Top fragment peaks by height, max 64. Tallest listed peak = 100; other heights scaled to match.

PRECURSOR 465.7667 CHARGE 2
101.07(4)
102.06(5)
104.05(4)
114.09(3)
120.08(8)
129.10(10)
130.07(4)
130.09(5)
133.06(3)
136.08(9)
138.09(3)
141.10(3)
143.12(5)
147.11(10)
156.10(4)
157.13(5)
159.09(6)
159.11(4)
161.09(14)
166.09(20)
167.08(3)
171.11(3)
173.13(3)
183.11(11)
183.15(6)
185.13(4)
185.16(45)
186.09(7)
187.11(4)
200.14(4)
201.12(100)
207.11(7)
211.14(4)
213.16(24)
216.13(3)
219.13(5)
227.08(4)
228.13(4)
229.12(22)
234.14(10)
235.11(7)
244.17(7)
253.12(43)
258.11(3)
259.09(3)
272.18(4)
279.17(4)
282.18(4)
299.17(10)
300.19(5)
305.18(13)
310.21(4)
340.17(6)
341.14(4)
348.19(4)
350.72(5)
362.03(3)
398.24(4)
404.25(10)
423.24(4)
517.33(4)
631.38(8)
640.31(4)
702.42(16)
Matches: {"DLANIVASK": "99%"}
Precursor error: +0.7 ppm
Matched intensity: 39%
Backbone bonds with an ion: 7 of 8
Precursor neutral mass: 929.519 Da
Assigned peaks: 129.10 y1-H2O, 130.09 y1-NH3, 147.11 y1, 201.12 a2, 216.13 y2-H2O, 229.12 b2, 234.14 y2, 299.17 internal-LAN, 305.18 y3, 398.24 internal-ANIV, 404.25 y4, 517.33 y5, 631.38 y6, 702.42 y7

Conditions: The digestion used trypsin. Mass spectrometer Q Exactive HF, fragmentation HCD.